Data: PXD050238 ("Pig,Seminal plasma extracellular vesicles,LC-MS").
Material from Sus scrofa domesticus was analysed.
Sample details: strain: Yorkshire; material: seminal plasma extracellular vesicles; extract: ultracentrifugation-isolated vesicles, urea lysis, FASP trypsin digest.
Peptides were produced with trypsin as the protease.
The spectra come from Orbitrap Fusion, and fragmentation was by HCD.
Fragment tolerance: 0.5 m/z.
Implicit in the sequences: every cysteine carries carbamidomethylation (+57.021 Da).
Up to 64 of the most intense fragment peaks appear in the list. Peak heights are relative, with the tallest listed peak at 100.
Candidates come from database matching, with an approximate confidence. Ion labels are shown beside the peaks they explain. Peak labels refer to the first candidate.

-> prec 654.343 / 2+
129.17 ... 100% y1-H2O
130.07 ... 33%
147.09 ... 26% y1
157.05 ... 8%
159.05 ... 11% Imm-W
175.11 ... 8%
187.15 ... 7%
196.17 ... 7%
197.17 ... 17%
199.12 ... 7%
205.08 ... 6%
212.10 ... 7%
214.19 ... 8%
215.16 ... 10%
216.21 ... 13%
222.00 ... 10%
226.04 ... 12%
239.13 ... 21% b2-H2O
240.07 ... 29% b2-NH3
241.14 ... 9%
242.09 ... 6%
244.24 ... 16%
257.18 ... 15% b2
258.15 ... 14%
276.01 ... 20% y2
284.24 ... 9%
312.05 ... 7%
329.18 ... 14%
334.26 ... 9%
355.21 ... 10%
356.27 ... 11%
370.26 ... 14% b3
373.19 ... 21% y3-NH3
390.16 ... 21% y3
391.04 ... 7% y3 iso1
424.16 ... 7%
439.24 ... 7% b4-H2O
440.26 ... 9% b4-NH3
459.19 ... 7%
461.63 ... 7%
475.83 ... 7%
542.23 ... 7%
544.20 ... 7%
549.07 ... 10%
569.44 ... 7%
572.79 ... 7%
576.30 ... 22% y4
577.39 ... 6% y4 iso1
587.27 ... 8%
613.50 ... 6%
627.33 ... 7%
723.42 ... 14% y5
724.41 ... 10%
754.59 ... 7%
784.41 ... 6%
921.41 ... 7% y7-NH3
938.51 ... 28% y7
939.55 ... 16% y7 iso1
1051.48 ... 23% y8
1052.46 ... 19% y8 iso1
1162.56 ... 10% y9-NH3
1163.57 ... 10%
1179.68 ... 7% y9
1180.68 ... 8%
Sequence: KQLSQFWNEK, confident, 99%
Chemical formula: C60H90N16O17
Theoretical neutral mass: 1306.6670 Da
Explained intensity: 54%
Bonds covered: 8 of 9
Precursor neutral mass: 1306.671 Da
Order taken from the database: S4-Q5